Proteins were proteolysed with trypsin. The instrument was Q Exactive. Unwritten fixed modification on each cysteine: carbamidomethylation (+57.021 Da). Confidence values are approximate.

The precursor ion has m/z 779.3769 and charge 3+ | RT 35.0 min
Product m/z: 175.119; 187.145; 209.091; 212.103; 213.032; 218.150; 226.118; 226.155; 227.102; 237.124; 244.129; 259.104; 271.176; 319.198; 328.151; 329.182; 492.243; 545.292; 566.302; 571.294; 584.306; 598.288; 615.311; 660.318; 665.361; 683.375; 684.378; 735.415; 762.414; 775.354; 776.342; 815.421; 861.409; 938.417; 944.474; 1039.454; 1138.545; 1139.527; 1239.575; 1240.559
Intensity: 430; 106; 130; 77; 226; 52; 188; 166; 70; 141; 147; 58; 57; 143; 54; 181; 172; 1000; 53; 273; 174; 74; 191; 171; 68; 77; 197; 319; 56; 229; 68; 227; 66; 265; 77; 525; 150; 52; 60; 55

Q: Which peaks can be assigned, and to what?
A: 218.15 -> y2 | 319.20 -> y3 | 545.29 -> y5 | 660.32 -> y6 | 775.35 -> y7 | 938.42 -> y8 | 1039.45 -> y9 | 1138.55 -> y10 | 1239.58 -> y11 | 861.41 -> y16^2 | 244.13 -> b2 | 615.31 -> b6 | 226.12 -> b2-18 | 227.10 -> b2-17 | 598.29 -> b6-17 | 226.16 -> int PK | 259.10 -> int NSG | 328.15 -> int PET | 584.31 -> int PKGEAT

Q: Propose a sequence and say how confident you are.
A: DKNSGLPKGEATVTYDDPETAK
Reliability: 0.99
Next best: none

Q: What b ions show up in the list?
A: b2 and b6.

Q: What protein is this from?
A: RNA-binding protein cabeza-like (DPMN_001584, A0A9D4RT09), residues 301 to 322.

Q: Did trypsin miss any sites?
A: Total missed: 2 (after K2 and K8).